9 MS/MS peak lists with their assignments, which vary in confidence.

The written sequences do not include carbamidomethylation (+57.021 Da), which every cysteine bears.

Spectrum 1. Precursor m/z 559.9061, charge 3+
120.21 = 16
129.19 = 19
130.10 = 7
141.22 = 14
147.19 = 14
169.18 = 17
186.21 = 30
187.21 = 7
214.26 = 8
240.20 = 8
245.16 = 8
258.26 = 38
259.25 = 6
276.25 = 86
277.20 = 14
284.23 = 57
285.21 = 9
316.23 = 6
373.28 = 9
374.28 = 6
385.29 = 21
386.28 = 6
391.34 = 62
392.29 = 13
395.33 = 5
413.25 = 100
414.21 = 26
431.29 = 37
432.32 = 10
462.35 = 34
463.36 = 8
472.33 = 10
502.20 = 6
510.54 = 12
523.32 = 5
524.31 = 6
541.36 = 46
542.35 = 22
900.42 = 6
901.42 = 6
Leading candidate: no reliable match

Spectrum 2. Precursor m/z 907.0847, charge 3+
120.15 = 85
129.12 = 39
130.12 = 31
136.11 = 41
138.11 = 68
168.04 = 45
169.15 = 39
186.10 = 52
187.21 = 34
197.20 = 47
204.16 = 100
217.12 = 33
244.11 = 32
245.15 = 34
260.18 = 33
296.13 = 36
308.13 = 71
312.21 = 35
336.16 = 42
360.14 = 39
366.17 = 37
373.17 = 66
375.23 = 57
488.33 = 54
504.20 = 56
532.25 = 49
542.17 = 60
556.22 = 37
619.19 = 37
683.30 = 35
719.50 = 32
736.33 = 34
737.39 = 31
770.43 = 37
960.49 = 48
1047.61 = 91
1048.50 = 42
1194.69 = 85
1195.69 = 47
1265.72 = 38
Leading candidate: no reliable match

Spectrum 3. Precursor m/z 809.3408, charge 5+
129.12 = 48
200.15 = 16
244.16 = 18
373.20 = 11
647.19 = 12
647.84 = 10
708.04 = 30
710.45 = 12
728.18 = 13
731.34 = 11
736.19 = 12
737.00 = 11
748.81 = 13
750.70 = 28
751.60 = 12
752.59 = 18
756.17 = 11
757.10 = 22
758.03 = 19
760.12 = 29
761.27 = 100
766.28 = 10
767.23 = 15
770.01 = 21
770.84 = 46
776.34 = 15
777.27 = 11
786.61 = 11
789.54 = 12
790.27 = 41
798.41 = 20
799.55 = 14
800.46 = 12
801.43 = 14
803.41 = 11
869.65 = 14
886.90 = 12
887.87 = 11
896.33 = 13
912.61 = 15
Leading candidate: not identified

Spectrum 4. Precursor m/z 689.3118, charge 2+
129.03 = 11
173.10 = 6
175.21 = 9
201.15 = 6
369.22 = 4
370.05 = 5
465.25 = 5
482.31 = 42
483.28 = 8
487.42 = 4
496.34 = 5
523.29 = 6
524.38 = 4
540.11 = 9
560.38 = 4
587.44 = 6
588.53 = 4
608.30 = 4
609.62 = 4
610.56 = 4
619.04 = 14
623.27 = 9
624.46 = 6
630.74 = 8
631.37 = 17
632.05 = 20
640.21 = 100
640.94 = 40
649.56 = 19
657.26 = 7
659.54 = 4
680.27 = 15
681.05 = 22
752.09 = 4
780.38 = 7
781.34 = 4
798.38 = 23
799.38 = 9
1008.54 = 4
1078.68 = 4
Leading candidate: GT[Phospho]IVEESVNGHR (prob. 80%) / GTIVEES[Phospho]VNGHR (prob. 10%)
The fragments leave the site open.
Protein: Retrotransposon-like protein 1 (RTL1, A6NKG5)
Assignments (top candidate): [(175.21, "y1"), (369.22, "y3"), (798.38, "y7"), (465.25, "y4-H2O"), (780.38, "y7-H2O"), (1008.54, "y9-H2O"), (482.31, "b5-H3PO4"), (640.21, "precursor-H3PO4++"), (680.27, "precursor-H2O++"), (799.38, "y7 isotope")]

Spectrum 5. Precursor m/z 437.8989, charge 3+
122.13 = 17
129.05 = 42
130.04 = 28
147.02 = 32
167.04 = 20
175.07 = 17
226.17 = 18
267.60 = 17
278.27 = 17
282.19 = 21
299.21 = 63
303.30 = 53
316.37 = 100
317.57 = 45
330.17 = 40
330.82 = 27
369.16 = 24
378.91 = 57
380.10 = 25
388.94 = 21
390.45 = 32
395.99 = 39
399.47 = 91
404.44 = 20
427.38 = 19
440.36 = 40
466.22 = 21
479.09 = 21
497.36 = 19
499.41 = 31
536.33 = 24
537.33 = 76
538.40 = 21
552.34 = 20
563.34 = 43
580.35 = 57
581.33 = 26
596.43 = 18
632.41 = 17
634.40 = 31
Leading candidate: no confident match

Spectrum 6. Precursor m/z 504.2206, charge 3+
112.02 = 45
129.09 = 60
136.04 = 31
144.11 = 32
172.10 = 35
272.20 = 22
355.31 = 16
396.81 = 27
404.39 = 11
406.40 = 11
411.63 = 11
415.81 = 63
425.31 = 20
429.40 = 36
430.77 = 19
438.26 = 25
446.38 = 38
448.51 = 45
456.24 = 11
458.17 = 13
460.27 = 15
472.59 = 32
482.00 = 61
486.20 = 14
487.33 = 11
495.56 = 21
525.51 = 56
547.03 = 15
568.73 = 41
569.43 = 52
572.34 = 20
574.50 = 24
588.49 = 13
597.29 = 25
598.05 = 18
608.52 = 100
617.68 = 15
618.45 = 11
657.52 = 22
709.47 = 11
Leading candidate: unidentified

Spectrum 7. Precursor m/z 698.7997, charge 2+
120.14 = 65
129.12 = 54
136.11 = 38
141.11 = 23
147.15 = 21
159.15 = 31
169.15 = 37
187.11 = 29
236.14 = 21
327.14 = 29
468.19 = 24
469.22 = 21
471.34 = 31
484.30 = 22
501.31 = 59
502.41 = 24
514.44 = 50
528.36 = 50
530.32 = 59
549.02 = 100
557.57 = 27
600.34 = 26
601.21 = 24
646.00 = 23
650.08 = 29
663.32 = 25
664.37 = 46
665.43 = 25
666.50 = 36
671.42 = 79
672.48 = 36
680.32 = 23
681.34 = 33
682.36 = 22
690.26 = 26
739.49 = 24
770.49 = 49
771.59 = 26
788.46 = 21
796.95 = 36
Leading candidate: unassigned

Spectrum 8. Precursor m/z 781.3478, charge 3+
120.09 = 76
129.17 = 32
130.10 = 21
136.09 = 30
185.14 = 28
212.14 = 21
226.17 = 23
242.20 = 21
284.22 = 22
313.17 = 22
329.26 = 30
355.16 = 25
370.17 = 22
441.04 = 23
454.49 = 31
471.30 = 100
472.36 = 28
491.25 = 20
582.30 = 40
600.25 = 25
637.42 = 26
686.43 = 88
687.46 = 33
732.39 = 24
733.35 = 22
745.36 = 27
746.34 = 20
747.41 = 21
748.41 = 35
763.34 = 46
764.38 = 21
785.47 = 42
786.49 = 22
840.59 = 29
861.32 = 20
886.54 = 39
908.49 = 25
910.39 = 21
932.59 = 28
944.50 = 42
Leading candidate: no reliable match

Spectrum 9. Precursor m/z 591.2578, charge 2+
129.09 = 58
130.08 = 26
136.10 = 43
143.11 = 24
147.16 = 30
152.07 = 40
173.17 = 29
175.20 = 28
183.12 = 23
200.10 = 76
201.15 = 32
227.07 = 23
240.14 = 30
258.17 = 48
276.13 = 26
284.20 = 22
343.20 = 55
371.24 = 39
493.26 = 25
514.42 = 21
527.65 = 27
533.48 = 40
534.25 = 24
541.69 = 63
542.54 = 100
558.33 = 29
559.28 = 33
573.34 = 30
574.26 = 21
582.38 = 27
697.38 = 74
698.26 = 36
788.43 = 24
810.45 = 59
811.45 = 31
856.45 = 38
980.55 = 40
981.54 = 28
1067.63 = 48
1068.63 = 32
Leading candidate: EPS[Phospho]TKGPEEK (prob. 90%) / EPST[Phospho]KGPEEK (prob. 10%)
The fragments leave the site open.
Formula: C46H77N12O22P
Cleavages seen: 5 of 9
Protein: Microtubule-associated serine/threonine-protein kinase 1 (MAST1, Q9Y2H9)
Assignments (top candidate): [(147.16, "y1"), (276.13, "y2"), (559.28, "y5"), (788.43, "y7"), (227.07, "b2"), (129.09, "y1-H2O"), (542.54, "precursor-H3PO4++")]

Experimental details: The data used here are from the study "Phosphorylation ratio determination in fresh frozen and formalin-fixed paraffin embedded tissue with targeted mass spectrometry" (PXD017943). The sample originates from Homo sapiens. Instrument of acquisition: Orbitrap Fusion Lumos. Fragment m/z values are accurate only to about 0.5.